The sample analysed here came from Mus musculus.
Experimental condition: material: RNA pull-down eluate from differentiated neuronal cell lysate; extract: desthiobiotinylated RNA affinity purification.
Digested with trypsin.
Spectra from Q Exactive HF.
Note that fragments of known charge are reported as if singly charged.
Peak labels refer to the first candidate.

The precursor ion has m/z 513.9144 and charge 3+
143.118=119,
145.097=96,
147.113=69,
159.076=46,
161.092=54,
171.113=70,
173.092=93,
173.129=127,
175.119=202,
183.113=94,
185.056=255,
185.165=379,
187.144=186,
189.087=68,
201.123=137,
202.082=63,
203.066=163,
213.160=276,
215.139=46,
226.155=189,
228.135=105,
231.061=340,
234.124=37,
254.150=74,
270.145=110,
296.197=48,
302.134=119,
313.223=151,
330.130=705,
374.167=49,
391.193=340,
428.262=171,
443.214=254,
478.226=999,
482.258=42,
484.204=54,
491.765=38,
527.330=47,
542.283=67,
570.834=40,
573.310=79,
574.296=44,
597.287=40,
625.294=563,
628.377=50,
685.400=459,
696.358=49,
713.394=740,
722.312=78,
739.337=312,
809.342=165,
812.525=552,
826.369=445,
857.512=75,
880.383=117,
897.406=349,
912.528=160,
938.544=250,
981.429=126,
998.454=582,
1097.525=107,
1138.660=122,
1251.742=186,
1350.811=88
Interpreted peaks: 175.119 (y1 +R), 391.193 (y3 +SE), 478.226 (y4 +S), 625.294 (y5 +F), 739.337 (y6 +N), 826.369 (y7 +S), 897.406 (y8 +A), 998.454 (y9 +T), 1097.525 (y10 +V), 231.061 (b2 +DD), 330.130 (b3 +V), 443.214 (b4 +I), 542.283 (b5 +V), 374.167 (y3-NH3), 722.312 (y6-NH3), 809.342 (y7-NH3), 880.383 (y8-NH3), 981.429 (y9-NH3), 597.287 (y11-NH3++), 696.358 (b7-H2O), 203.066 (a2), 302.134 (a3), 145.097 (internal TA-CO), 159.076 (internal AS), 173.092 (internal TA), 173.129 (internal VT-CO), 183.113 (internal VT-H2O), 185.165 (internal VI-CO), 201.123 (internal VT), 202.082 (internal SN), 213.160 (internal VI)
Putative peptide: DDVIVTASNFSSER
How sure: almost certain
Chemical formula: C64H102N18O26 | Error: +0.1 ppm | Explained intensity: 61% | Bond coverage: 11 of 13 | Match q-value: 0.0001 | Protein match: GTP-binding protein 1 (Gtpbp1, O08582) | Position in protein: 345-358 | Precursor neutral mass: 1538.721 Da